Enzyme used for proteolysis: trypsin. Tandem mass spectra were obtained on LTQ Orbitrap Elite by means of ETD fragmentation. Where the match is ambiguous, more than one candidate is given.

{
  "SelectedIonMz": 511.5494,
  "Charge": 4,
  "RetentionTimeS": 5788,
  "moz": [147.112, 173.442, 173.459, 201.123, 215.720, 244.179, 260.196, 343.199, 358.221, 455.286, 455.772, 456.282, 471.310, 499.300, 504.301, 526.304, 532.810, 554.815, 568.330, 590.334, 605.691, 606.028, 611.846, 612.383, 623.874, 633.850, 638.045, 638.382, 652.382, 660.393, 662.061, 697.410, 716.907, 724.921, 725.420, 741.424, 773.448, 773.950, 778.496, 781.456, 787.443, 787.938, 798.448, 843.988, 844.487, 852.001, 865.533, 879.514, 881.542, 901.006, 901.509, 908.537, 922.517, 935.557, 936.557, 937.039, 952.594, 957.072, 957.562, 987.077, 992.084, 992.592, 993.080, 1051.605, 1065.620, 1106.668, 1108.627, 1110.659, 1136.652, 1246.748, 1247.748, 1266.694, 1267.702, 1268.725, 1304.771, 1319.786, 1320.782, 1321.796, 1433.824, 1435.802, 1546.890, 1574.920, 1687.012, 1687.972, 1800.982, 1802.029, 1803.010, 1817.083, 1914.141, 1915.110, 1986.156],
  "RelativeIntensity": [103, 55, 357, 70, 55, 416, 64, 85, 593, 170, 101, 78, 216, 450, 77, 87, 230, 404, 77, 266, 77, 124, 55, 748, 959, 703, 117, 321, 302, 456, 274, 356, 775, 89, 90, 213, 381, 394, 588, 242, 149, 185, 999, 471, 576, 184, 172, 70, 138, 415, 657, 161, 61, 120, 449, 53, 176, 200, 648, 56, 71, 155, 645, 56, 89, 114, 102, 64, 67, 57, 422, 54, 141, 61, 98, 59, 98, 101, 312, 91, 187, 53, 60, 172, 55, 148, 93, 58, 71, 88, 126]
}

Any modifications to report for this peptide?
None to report.

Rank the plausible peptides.
DLPRIEGRPGASLPPLNLK [near certain, 99%]

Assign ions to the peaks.
147.112 y1, 244.179 z2, 260.196 y2, 343.199 c3, 358.221 z3, 471.310 z4, 499.300 c4, 526.304 c9 2+, 554.815 c10 2+, 590.334 c11 2+, 612.383 c5, 623.874 z12 2+, 633.850 c12 2+, 638.045 z18 3+, 652.382 z13 2+, 716.907 z14 2+, 741.424 c6, 773.448 z15 2+, 773.950 z15 2+ isotope, 778.496 z7, 787.443 c15 2+, 787.938 c15 2+ isotope, 798.448 c7, 843.988 c16 2+, 844.487 c16 2+ isotope, 865.533 z8, 881.542 y8, 901.006 c17 2+, 901.509 c17 2+ isotope, 936.557 z9, 957.562 c18 2+, 1051.605 c9, 1108.627 c10, 1246.748 z12, 1247.748 z12+H, 1266.694 c12, 1304.771 z13+H, 1319.786 y13, 1546.890 z15+H